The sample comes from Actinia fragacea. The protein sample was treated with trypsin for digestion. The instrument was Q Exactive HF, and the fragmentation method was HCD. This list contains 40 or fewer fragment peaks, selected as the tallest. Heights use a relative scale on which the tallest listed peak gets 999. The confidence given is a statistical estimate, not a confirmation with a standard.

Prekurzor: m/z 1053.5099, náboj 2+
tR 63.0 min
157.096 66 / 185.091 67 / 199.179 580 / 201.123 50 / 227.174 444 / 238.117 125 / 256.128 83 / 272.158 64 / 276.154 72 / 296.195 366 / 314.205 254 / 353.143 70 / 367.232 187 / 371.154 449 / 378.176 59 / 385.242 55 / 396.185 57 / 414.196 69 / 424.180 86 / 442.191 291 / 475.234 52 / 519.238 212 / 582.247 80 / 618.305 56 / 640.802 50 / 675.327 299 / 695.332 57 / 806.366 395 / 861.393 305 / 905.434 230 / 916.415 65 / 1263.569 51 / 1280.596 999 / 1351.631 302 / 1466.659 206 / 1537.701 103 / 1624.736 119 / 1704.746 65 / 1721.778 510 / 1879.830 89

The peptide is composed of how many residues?
20 residues long.

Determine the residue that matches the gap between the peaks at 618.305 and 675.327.
Peak-to-peak difference 57.022; matches glycine (G), residue mass 57.021.

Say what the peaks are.
y2 +EK = 276.154; y4 +NE = 519.238; y5 +V = 618.305; y6 +G = 675.327; y7 +M = 806.366; y8 +V = 905.434; y11 +PMF = 1280.596; y11²⁺ = 640.802; y12 +A = 1351.631; y13 +D = 1466.659; y14 +A = 1537.701; y15 +S = 1624.736; y16 +P = 1721.778; y16²⁺ = 861.393; y18 +SA = 1879.830; b2 +II = 227.174; b3 +S = 314.205; b4 +A = 385.242; y11-NH3 = 1263.569; y16-NH3 = 1704.746; b3-H2O = 296.195; b4-H2O = 367.232; a2 = 199.179; internal-GV = 157.096; internal-PS = 185.091; internal-IS = 201.123; internal-SAP-H2O = 238.117; internal-SAP = 256.128; internal-ISA = 272.158; internal-PSAD = 371.154; internal-PSADA = 442.191; internal-PMFV = 475.234

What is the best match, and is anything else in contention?
IISAPSADAPMFVMGVNEEK
Chance of being right: 99%

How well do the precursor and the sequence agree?
Expected m/z 1053.5159; deviation -5.7 ppm.